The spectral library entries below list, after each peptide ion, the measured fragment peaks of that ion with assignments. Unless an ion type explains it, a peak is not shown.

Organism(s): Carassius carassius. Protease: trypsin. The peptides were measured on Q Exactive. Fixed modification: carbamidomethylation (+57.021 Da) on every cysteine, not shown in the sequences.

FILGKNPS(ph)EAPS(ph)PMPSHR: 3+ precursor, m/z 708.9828
MZ 890.425 INT 100.0 "y8-H3PO4+"
MZ 233.164 INT 93.9 "a2+"
MZ 1766.812 INT 85.0 "y16-H3PO4+"
MZ 496.262 INT 77.8 "y4+"
MZ 724.354 INT 56.8 "y6+"
MZ 988.409 INT 51.3 "y8+"
MZ 1039.553 INT 38.8 "b10-H3PO4+"
MZ 261.159 INT 31.5 "b2+"
MZ 1653.727 INT 23.5 "y15-H3PO4+"
MZ 413.251 INT 18.1 "b4-H2O+"
MZ 673.398 INT 13.3 "b6+"
MZ 175.119 INT 8.8 "y1+"
MZ 186.124 INT 8.0 "internal GK"
MZ 1354.566 INT 6.4 "y12-H3PO4+"
MZ 793.373 INT 5.2 "y7-H3PO4+"
MZ 627.304 INT 5.0 "y5+"
MZ 299.206 INT 4.1 "internal LGK"
MZ 362.680 INT 3.6 "y6++"
Estimated confidence: very strong

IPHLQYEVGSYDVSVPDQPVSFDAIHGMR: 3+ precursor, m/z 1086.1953
MZ 1569.750 INT 100.0 "y14+"
MZ 1229.597 INT 33.2 "y11+"
MZ 1687.813 INT 12.4 "b15+"
MZ 1033.482 INT 7.2 "y9+"
MZ 341.146 INT 6.7 "internal PDQ"
MZ 1669.804 INT 5.4 "b15-H2O+"
MZ 500.241 INT 5.2 "y4+"
MZ 1402.672 INT 4.8 "b12+"
MZ 980.523 INT 4.8 "b8+"
MZ 684.360 INT 4.6 "y6+"
MZ 1339.646 INT 2.7 "y12-H2O+"
MZ 946.458 INT 2.2 "y8+"
MZ 1552.738 INT 2.2 "y14-NH3+"
MZ 589.345 INT 1.9 "b5+"
MZ 1132.557 INT 1.7 "y10+"
MZ 363.182 INT 1.7 "y3+"
MZ 423.154 INT 1.5 "internal GSYD"
MZ 701.835 INT 1.4 "b12++"
MZ 213.088 INT 1.4 "internal PD"
MZ 613.324 INT 1.3 "y5+"
MZ 348.203 INT 1.1 "b3+"
Estimated confidence: very strong